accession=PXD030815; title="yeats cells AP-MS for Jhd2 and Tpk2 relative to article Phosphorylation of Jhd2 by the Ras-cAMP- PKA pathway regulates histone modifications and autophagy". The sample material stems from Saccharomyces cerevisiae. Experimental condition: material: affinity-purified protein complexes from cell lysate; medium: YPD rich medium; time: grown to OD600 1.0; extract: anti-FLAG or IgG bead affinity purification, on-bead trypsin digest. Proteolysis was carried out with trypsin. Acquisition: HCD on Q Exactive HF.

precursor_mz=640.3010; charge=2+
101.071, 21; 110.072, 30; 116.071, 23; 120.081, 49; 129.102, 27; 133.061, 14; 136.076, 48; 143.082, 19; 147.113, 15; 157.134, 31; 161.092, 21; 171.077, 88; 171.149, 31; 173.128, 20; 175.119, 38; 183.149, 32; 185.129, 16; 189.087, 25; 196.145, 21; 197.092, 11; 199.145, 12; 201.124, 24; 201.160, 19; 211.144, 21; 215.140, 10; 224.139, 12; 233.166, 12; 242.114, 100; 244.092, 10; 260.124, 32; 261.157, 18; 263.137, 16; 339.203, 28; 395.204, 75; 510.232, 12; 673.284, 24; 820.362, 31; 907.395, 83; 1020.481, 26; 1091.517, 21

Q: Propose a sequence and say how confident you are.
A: STALSFYDGYR
Match confidence: almost certain

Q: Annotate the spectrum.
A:
* 120.081 = imm(F)
* 136.076 = imm(Y)
* 157.134 = internal-AL-CO
* 161.092 = a2
* 171.077 = b2-H2O
* 173.128 = internal-LS-CO
* 175.119 = y1
* 185.129 = internal-AL
* 189.087 = b2
* 201.124 = internal-LS
* 242.114 = b3-H2O
* 260.124 = b3
* 395.204 = y3
* 510.232 = y4
* 820.362 = y6
* 907.395 = y7
* 1020.481 = y8
* 1091.517 = y9

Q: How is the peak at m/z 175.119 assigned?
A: That peak, m/z 175.119, is y1: the last residue (R), charge 1+.

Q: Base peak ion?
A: The peak at m/z 242.114 belongs to b3-H2O, i.e. the first 3 residues (STA), charge 1+ after loss of water.

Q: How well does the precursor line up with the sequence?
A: The calculated m/z comes out at 640.3013, for an error of -0.5 ppm.